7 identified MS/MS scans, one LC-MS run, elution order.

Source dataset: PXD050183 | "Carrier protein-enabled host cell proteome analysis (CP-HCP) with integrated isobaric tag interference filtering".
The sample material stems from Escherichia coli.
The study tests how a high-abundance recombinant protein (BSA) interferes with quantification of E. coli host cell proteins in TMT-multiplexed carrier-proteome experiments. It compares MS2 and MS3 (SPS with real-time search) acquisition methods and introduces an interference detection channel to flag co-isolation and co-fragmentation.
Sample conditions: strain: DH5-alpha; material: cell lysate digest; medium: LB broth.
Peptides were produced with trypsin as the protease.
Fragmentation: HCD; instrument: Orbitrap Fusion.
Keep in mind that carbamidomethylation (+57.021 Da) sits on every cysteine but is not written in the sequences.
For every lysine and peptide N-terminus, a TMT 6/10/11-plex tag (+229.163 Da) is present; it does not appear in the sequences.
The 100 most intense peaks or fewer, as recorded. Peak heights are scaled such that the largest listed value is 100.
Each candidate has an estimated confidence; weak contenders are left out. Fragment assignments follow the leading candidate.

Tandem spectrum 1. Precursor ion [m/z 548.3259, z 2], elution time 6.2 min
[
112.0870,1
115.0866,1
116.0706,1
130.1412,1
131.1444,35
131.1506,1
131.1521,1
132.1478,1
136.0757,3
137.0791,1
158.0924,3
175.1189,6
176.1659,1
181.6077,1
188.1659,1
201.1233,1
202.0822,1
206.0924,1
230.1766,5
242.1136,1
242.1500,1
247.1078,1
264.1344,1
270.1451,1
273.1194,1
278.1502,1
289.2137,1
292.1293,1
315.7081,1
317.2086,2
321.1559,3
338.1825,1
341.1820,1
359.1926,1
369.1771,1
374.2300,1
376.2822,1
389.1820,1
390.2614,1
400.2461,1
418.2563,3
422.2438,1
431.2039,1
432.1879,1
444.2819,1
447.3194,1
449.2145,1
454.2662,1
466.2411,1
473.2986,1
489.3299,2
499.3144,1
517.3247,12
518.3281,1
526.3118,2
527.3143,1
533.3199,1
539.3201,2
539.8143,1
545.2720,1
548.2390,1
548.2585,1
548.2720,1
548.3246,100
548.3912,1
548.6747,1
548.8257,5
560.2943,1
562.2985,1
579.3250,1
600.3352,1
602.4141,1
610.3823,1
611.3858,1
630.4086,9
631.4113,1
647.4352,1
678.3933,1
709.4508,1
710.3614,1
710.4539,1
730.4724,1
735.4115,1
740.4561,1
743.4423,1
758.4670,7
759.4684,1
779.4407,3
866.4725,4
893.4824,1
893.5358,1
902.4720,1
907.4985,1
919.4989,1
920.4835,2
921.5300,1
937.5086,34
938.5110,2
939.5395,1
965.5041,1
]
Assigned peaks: 548.32 parent^2+ | 131.14 reporter | 630.41 b4 | 758.47 b5 | 175.12 y1 | 548.83 parent^2+ M+1 | 321.16 y2-NH3 | 158.09 y1-NH3 | 779.44 y6 | 136.08 Y immonium | 539.32 parent-H2O^2+ | 579.33 y4 | 678.39 y5 | 449.21 y3-NH3 | 338.18 y2 | 466.24 y3 | 921.53 b6 | 242.15 int. IQ | 130.14 reporter | 112.09 R-NH3 immonium | 562.30 y4-NH3 | 893.54 a6 | 539.81 parent-NH3^2+ | 132.15 reporter M+1 | 264.13 int. QY-CO | 137.08 Y immonium M+1 | 292.13 int. QY | 631.41 b4 M+1 | 740.46 b5-H2O | 759.47 b5 M+1 | 131.15 reporter | 201.12 int. TV
Hits:
- STVIQYR: firm, 99%
Formula: C46[13C]4H83N12[15N]O14
Monoisotopic mass: 1094.6287 Da
Matched intensity: 65%
Species: Escherichia coli
Peptide ends: one end was not made by the enzyme

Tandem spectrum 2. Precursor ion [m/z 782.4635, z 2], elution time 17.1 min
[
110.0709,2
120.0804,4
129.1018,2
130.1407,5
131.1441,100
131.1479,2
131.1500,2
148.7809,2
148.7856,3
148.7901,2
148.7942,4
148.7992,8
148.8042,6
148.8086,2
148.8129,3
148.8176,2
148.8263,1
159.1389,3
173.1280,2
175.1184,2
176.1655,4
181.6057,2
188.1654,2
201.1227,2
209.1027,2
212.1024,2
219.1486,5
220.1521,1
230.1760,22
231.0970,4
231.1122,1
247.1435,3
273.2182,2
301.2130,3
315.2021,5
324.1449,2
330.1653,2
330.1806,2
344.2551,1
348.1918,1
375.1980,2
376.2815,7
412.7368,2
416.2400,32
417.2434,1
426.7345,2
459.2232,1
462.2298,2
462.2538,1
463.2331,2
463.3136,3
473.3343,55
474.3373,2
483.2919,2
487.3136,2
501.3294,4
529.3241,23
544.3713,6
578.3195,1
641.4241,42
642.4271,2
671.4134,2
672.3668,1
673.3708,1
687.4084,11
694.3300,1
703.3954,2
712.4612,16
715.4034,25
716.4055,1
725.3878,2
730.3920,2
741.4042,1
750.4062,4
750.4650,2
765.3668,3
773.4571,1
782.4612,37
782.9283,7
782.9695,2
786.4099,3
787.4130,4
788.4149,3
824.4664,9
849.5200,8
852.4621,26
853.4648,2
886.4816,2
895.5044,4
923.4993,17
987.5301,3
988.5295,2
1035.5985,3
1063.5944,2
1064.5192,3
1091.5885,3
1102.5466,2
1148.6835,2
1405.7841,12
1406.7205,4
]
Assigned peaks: 131.14 reporter | 473.33 y2 | 641.42 y4 | 782.46 parent^2+ | 416.24 b2 | 852.46 b5 | 715.40 b4 | 529.32 b3 | 923.50 b6 | 712.46 y5 | 687.41 a4 | 824.47 a5 | 849.52 y6 | 376.28 y1 | 544.37 y3 | 130.14 reporter | 501.33 a3 | 895.50 a6 | 1091.59 b8 | 301.21 b1 | 1035.60 y7 | 642.43 y4 M+1 | 209.10 int. HA | 474.34 y2 M+1 | 1148.68 y8 | 853.46 b5 M+1 | 131.15 reporter | 273.22 a1 | 110.07 H immonium | 1063.59 a8 | 426.73 b5^2+ | 782.97 parent^2+ M+1 | 131.15 reporter | 462.25 b6^2+ | 417.24 b2 M+1 | 716.41 b4 M+1 | 773.46 parent-H2O^2+
Hits:
- ADLWHAPAPK: firm, 99%
Formula: C68[13C]8H116N16[15N]2O17
Monoisotopic mass: 1562.8975 Da
Matched intensity: 71%
Peptide ends: one end was not made by the enzyme

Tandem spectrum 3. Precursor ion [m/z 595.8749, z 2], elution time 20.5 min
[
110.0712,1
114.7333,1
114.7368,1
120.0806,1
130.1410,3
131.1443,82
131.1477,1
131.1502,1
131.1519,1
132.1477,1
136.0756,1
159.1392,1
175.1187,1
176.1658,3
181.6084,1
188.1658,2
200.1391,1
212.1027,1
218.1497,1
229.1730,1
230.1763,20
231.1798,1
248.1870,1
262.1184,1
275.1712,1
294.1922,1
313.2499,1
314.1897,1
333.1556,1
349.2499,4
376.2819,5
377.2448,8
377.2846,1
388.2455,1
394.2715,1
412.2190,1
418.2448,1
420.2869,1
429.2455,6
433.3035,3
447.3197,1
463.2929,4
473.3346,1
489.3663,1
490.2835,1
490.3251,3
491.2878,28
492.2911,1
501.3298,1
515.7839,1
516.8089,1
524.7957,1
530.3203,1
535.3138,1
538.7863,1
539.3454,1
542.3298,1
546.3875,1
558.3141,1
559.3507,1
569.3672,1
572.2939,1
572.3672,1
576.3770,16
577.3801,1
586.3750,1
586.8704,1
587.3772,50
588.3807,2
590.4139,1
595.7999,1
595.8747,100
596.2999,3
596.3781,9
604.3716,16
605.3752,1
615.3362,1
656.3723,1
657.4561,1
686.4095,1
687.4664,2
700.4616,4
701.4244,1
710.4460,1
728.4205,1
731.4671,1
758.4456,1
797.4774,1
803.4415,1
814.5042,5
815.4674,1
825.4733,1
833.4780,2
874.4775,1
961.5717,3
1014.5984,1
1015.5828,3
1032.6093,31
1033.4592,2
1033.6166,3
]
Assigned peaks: 595.87 parent^2+ | 131.14 reporter | 587.38 y4 | 491.29 b2 | 576.38 a3 | 604.37 b3 | 596.38 parent^2+ M+1 | 377.24 b1 | 814.50 y6 | 376.28 y1 | 349.25 a1 | 700.46 y5 | 463.29 a2 | 433.30 y2 | 490.33 y3 | 130.14 reporter | 588.38 y4 M+1 | 120.08 F immonium | 131.15 reporter | 492.29 b2 M+1 | 131.15 reporter | 294.19 y4^2+ | 605.38 b3 M+1 | 577.38 a3 M+1 | 815.47 b6 | 569.37 y4-H2O | 131.15 reporter | 797.48 y6-NH3 | 758.45 b5 | 586.87 parent-H2O^2+ | 701.42 b4 | 377.28 y1 M+1
Hits:
- FNIPGGK: firm, 99%
Formula: C50[13C]8H93N11[15N]2O13
Monoisotopic mass: 1189.7225 Da
Matched intensity: 76%
Species: Escherichia coli
Peptide ends: one end was not made by the enzyme

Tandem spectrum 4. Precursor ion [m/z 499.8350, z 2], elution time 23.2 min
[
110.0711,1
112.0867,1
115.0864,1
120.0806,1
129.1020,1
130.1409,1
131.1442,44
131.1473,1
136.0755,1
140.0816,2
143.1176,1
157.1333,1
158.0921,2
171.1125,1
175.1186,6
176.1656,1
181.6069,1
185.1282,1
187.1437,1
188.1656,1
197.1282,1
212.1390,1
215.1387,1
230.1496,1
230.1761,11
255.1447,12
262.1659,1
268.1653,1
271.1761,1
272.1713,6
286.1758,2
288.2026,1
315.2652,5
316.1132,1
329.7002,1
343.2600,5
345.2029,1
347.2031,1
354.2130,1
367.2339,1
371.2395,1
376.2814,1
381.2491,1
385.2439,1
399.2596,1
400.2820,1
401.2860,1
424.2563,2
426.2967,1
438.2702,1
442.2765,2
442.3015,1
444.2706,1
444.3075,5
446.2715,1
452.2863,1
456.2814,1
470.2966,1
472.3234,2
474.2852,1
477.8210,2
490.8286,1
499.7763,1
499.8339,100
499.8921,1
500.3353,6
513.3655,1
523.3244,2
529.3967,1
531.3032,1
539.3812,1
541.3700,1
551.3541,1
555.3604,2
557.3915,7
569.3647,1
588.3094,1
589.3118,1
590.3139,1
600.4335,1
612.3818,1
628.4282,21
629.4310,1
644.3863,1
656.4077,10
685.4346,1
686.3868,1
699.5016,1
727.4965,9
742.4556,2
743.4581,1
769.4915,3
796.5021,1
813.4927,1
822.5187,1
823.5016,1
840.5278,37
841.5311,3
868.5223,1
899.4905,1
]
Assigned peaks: 499.83 parent^2+ | 131.14 reporter | 628.43 b4 | 255.14 y2-NH3 | 656.41 y6 | 727.50 b5 | 175.12 y1 | 500.34 parent^2+ M+1 | 272.17 y2 | 286.18 int. TIA | 158.09 y1-NH3 | 555.36 y5 | 442.28 y4 | 143.12 int. AV-CO | 490.83 parent-H2O^2+ | 130.14 reporter | 112.09 R-NH3 immonium | 171.11 int. AV | 629.43 b4 M+1 | 215.14 int. TI | 371.24 y3 | 157.13 int. IA-CO | 354.21 y3-NH3 | 131.15 reporter | 187.14 int. TI-CO | 185.13 int. IA | 381.25 int. IAVP | 268.17 int. AVP | 197.13 int. VP | 385.24 int. TIAV
Hits:
- ITIAVPR: firm, 99%
Formula: C43[13C]4H84N11[15N]O11
Monoisotopic mass: 997.6487 Da
Matched intensity: 64%
Species: Escherichia coli
Peptide ends: one end was not made by the enzyme

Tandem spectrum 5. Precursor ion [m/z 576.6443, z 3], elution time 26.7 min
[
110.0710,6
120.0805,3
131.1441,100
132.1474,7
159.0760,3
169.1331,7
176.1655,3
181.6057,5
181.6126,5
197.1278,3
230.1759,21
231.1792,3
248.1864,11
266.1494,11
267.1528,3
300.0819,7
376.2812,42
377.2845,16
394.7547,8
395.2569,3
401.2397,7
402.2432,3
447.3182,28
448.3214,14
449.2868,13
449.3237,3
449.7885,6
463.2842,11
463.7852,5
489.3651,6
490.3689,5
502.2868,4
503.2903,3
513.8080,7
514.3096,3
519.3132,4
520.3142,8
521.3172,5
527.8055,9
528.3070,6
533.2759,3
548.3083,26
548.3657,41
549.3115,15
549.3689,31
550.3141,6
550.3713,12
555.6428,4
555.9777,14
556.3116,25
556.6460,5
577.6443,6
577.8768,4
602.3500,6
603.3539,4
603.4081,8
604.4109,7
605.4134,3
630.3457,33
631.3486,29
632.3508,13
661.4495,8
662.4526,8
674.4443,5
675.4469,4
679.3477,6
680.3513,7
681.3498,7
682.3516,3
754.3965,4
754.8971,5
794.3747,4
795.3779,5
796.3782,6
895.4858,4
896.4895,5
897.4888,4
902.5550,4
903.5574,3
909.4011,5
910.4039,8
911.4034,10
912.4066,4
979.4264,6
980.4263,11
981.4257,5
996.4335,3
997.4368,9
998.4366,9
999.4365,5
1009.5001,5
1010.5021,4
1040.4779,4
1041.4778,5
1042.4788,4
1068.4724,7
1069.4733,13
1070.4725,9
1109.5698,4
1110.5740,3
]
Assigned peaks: 131.14 reporter | 376.28 y1 | 548.37 y3 | 447.32 y2 | 548.31 b3 | 377.28 y1 M+1 | 549.31 b3 M+1 | 448.32 y2 M+1 | 520.31 a3 | 661.45 y4 | 132.15 reporter M+1 | 401.24 b2 | 679.35 b4 | 550.31 b3 M+2 | 521.32 a3 M+1 | 909.40 b6 | 794.37 b5 | 449.32 y2 M+2 | 120.08 F immonium | 996.43 b7 | 402.24 b2 M+1
Hits:
- GNFMDDSAITAK: firm, 99%
Formula: C69[13C]8H124N16[15N]2O24S
Monoisotopic mass: 1726.8966 Da
Matched intensity: 37%
Species: Escherichia coli
Peptide ends: one end was not made by the enzyme

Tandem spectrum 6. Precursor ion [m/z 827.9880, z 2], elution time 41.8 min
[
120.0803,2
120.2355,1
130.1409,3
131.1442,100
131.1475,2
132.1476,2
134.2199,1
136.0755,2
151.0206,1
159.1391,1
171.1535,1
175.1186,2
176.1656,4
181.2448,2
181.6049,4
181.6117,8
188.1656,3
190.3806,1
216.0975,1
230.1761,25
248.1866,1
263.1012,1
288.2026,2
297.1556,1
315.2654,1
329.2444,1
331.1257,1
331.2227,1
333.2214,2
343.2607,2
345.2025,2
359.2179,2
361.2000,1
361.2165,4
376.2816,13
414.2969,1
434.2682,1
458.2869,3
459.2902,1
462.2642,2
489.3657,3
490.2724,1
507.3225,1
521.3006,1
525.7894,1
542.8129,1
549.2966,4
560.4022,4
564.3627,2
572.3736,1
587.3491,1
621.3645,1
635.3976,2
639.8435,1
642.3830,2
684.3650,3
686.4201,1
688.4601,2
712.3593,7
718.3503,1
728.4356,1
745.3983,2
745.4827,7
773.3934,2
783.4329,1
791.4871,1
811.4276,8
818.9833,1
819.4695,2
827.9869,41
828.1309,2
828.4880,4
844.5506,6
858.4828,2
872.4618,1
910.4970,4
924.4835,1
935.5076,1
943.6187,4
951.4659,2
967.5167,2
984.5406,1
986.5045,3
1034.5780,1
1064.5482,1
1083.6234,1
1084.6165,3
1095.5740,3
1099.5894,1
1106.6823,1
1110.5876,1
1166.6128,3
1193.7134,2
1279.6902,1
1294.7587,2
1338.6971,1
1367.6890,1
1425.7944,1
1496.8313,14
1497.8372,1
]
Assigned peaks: 131.14 reporter | 827.99 parent^2+ | 376.28 y1 | 811.43 b5 | 712.36 b4 | 745.48 y5 | 844.55 y6 | 910.50 b6 | 560.40 y3 | 549.30 b3 | 943.62 y7 | 828.49 parent^2+ M+1 | 361.22 b1 | 489.37 y2 | 130.14 reporter | 684.37 a4 | 1166.61 b9 | 1095.57 b8 | 1294.76 y10 | 333.22 a1 | 462.26 b2 | 819.47 parent-NH3^2+ | 967.52 b7 | 1193.71 y9 | 131.15 reporter | 132.15 reporter M+1 | 688.46 y4 | 136.08 Y immonium | 783.43 a5 | 818.98 parent-H2O^2+ | 434.27 a2 | 1279.69 b10 | 1106.68 y8 | 521.30 a3
Hits:
- MTSYVVGQALK: firm, 99%
Formula: C69[13C]8H129N15[15N]2O20S
Monoisotopic mass: 1653.9530 Da
Matched intensity: 64%
Species: Escherichia coli
Peptide ends: one end was not made by the enzyme

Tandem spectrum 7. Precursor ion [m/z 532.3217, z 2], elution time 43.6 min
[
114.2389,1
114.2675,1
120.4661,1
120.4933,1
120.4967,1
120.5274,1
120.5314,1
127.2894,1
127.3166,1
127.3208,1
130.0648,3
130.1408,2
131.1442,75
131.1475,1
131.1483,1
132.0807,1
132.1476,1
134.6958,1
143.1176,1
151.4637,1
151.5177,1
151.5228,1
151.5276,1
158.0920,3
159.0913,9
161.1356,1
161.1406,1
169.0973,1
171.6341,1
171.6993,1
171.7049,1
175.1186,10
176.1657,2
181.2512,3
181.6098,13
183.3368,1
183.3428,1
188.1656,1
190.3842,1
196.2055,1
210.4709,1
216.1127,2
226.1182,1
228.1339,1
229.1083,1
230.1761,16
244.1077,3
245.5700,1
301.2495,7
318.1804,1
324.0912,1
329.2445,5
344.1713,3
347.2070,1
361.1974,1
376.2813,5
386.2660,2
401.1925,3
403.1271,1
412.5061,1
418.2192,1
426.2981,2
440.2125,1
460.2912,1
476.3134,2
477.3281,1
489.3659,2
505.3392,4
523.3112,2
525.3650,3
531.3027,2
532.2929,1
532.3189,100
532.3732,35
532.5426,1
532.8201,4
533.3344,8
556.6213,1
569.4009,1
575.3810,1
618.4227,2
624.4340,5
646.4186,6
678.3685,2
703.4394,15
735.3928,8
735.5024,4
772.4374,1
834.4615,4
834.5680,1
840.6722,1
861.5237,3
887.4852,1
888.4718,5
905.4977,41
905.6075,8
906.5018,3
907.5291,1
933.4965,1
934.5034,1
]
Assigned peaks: 532.32 parent^2+ | 131.14 reporter | 703.44 b5 | 175.12 y1 | 159.09 W immonium | 735.39 y6 | 301.25 a1 | 646.42 b4 | 329.24 b1 | 505.34 a3 | 532.82 parent^2+ M+1 | 344.17 y2-NH3 | 158.09 y1-NH3 | 401.19 y3-NH3 | 386.27 b2 | 130.14 reporter | 523.31 parent-H2O^2+ | 678.37 y5 | 418.22 y3 | 361.20 y2 | 131.15 reporter | 318.18 int. GFI | 131.15 reporter
Hits:
- VGFIGWR: good, 95%
Formula: C49[13C]4H79N12[15N]O10
Monoisotopic mass: 1062.6177 Da
Matched intensity: 54%
Species: Escherichia coli
Peptide ends: one end was not made by the enzyme